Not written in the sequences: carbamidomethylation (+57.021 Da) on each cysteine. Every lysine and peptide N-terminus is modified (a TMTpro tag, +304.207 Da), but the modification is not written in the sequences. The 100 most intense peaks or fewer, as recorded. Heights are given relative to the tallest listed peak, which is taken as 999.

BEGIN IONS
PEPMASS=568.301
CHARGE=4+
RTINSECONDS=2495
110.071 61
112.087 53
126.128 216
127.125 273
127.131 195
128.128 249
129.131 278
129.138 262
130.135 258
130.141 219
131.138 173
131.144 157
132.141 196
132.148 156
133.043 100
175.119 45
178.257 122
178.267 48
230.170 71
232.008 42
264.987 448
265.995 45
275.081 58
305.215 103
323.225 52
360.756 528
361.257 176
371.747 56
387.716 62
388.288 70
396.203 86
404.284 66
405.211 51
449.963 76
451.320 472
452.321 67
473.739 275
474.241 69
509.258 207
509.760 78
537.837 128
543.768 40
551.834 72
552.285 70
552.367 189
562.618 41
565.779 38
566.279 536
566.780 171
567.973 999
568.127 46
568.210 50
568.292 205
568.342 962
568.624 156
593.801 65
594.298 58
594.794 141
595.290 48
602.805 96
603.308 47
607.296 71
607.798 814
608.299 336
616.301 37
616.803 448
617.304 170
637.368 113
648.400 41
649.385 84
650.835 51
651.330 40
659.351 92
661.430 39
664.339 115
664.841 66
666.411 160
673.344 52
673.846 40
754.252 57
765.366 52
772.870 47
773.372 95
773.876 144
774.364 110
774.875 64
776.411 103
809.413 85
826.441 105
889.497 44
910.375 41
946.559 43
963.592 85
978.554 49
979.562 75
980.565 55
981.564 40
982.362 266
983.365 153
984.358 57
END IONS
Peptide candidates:
#1 FNAHGDANTIVCNTK (0.99)
Formula: C85[13C]14H158N24[15N]4O30S
Theoretical neutral mass: 2269.1770 Da
Matched intensity: 52%
Bond coverage: 11 of 14
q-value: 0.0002
Marked peaks:
110.071 → imm. H
126.128 → tag reporter
127.125 → tag reporter
127.131 → tag reporter
128.128 → tag reporter
129.131 → tag reporter
129.138 → tag reporter
130.135 → tag reporter
130.141 → tag reporter
131.138 → tag reporter
131.144 → tag reporter
132.141 → tag reporter
132.148 → tag reporter
133.043 → imm. C(cam)
275.081 → internal-CN
305.215 → cleaved tag
387.716 → b4 2+
405.211 → y4-NH3 2+
451.320 → y1
452.321 → y1 M+1
473.739 → b6 2+
474.241 → internal-TIVC
509.258 → b7 2+
509.760 → b7 2+ M+1
552.367 → y2
566.279 → b8 2+
566.780 → b8 2+ M+1
607.798 → b9-H2O 2+
608.299 → b9-H2O 2+ M+1
616.803 → b9 2+
617.304 → b9 2+ M+1
637.368 → b3
648.400 → y3-H2O
649.385 → y3-NH3
664.339 → b10-H2O 2+
664.841 → b10-H2O 2+ M+1
666.411 → y3
673.344 → b10 2+
673.846 → b10 2+ M+1
809.413 → y4-NH3
826.441 → y4

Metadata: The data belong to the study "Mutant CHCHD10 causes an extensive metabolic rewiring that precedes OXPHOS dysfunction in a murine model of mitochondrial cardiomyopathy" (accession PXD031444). The biological source of the sample is Mus musculus. Heart tissue was minced, homogenized and lysed in 9 M urea, 50 mM Tris pH 8 with phosphatase and protease inhibitors. LC-MS/MS was run on an Orbitrap Fusion Lumos. The sample: material: heart. Digestion was done with trypsin. The instrument was Orbitrap Fusion Lumos, and the fragmentation method was HCD.